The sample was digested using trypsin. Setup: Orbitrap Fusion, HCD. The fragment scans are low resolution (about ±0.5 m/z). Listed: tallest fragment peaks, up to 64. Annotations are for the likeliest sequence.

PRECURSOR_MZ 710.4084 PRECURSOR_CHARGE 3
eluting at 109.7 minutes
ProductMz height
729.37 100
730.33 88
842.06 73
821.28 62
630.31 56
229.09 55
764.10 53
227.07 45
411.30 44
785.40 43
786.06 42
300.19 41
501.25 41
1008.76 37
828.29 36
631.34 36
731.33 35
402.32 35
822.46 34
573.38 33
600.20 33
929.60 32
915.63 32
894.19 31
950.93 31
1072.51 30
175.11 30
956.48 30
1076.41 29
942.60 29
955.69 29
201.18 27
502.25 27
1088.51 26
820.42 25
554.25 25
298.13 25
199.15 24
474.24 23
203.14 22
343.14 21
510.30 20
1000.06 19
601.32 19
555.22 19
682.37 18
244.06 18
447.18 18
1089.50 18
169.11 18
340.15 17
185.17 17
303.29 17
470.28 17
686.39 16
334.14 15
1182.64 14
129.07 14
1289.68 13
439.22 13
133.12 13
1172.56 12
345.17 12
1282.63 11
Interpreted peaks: y1+ 175.11, y3+ 345.17, y4+ 474.24, y5+ 573.38, y6+ 686.39, y14++ 785.40, y15++ 842.06, y16++ 915.63, y17++ 950.93, y18++ 1008.76, b2+ 229.09, b3+ 300.19, b4+ 447.18, b15++ 828.29, a2+ 201.18
What it could be:
1. LDAFLASIRDVAK(+43.01)IVEVAR, 70%
Precursor neutral mass: 2128.203 Da